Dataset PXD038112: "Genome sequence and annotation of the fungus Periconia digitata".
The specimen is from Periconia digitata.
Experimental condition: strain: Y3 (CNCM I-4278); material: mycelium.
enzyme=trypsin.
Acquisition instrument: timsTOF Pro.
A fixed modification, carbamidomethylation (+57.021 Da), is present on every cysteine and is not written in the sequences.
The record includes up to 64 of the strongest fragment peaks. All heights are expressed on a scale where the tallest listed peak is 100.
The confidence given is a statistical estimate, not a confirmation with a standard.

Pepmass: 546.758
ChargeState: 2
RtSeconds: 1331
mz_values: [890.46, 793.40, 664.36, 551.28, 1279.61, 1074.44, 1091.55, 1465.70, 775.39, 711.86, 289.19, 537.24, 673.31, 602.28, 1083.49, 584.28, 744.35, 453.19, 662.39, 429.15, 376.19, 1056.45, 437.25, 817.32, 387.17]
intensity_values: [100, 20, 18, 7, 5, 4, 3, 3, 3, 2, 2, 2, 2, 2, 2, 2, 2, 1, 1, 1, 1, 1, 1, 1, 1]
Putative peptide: SDPELFDAAK
Confidence: almost certain
Lower-ranked matches: none found
Modifications: none
Chemical formula: C48H73N11O18
Theoretical neutral mass: 1091.5135 Da
Share of listed intensity explained: 81%
Cleavages seen: 4 of 9
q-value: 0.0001
Protein: RGS domain-containing protein (PDIGIT_LOCUS12645, A0A9W4XSX8)
Location: 217-226
Precursor neutral mass: 1091.501 Da
Order not shown by the fragments: S1-D2, F6-K10
Assignments:
m/z 551.28: y5
m/z 602.28: int. PELFD
m/z 664.36: y6
m/z 673.31: int. PELFDA
m/z 775.39: y7-H2O
m/z 793.40: y7
m/z 890.46: y8